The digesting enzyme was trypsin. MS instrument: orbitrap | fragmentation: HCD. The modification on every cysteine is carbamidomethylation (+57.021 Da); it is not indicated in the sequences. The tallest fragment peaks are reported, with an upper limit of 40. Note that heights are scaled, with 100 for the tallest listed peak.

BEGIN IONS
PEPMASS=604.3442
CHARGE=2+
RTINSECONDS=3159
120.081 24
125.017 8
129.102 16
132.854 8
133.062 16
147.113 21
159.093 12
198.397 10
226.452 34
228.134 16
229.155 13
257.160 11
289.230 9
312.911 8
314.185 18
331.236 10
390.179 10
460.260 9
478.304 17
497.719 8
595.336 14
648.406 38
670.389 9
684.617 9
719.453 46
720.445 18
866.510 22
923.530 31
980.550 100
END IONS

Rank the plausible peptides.
#1 GGLGGFAGLFALK (confidence 99%)

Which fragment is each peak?
y10	980.550
y7	719.453
y6	648.406
y9	923.530
F immonium	120.081
y8	866.510
y1	147.113
y4	478.304
y1-H2O	129.102
b3	228.134
precursor-H2O(2+)	595.336
y3	331.236

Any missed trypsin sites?
No, none.

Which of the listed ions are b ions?
b3.

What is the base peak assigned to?
The peak at m/z 980.550 is assigned to y10, which represents the last 10 residues (GGFAGLFALK), charge 1+.

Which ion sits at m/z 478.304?
The peak at m/z 478.304 is assigned to y4, which represents the last 4 residues (FALK), charge 1+.